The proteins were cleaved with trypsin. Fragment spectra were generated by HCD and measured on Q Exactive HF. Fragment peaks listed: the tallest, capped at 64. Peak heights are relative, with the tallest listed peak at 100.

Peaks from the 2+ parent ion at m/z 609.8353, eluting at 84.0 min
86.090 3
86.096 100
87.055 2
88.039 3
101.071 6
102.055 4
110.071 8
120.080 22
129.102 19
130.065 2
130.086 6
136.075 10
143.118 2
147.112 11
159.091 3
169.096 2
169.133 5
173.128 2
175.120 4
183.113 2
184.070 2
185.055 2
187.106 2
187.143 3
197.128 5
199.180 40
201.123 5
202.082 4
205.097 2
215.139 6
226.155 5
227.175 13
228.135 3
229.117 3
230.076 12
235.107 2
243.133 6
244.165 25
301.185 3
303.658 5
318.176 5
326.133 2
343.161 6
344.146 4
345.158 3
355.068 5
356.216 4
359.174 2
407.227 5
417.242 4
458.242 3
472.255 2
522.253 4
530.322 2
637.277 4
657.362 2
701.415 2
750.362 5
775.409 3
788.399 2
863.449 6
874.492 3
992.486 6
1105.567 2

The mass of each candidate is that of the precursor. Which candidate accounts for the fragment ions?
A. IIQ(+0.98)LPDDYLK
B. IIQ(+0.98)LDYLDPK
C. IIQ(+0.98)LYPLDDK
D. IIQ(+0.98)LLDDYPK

Option D. Totals of matched b and y ions: 7 for A, 9 for B, 7 for C and 11 for D.

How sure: confident, 99%
Peak assignments:
| m/z | ion |
|---|---|
| 86.10 | Imm-L/I |
| 88.04 | Imm-D |
| 129.10 | y1-H2O |
| 130.09 | y1-NH3 |
| 136.08 | Imm-Y |
| 147.11 | y1 |
| 199.18 | a2 |
| 201.12 | internal LD-CO |
| 215.14 | internal IQ(+0.98)-CO |
| 226.16 | y2-H2O |
| 227.18 | b2 |
| 229.12 | internal LD |
| 243.13 | internal IQ(+0.98) |
| 244.17 | y2 |
| 344.15 | internal LDD |
| 356.22 | b3 |
| 407.23 | y3 |
| 522.25 | y4 |
| 637.28 | y5 |
| 750.36 | y6 |
| 863.45 | y7 |
| 992.49 | y8 |
| 1105.57 | y9 |